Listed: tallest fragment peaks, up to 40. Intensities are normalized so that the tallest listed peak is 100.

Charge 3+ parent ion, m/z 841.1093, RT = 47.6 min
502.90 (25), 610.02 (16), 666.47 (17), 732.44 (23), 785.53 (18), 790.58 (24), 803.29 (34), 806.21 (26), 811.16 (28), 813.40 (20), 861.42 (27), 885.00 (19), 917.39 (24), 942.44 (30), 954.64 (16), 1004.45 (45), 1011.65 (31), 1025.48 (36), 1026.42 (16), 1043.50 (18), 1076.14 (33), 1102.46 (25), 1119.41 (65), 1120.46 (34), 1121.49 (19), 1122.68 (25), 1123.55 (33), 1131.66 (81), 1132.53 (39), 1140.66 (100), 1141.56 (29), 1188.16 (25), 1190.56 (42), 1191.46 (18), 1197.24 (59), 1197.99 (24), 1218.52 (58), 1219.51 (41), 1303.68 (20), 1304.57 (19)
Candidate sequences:
1) KIEENNTLTFIVDSNANKTEIK - 0.99
PTMs: none; Order not fixed by the main ion series: N6-L8, N17-E20, I21-K22
Ions assigned: 1140.66: y20++ | 1131.66: b20++ | 1119.41: y10 | 1197.24: y21++ | 1218.52: y11 | 1004.45: y9 | 1190.56: b10 | 1219.51: y11 M+1 | 1025.48: b9-H2O | 803.29: y7 | 1120.46: y10 M+1 | 1076.14: y19++ | 1011.65: y18++ | 942.44: b8 | 1188.16: b21++ or y21-H2O++ | 1102.46: y10-NH3 | 1122.68: b20-H2O++ | 502.90: y9++ | 790.58: y14++ | 917.39: y8 | 732.44: y6 | 1303.68: b11 | 1304.57: b11 M+1 | 1191.46: b10 M+1 | 1043.50: b9 | 666.47: y12++ | 954.64: y17++ | 610.02: y11++

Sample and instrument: The biological source of the sample is Trypanosoma cruzi Dm28c. The sample: strain: Dm28c; treatment: pull-down bait TcSub2. Peptides were generated by digestion with trypsin. Spectra from LTQ Orbitrap XL ETD. MS2 resolution: low (0.5 m/z tolerance).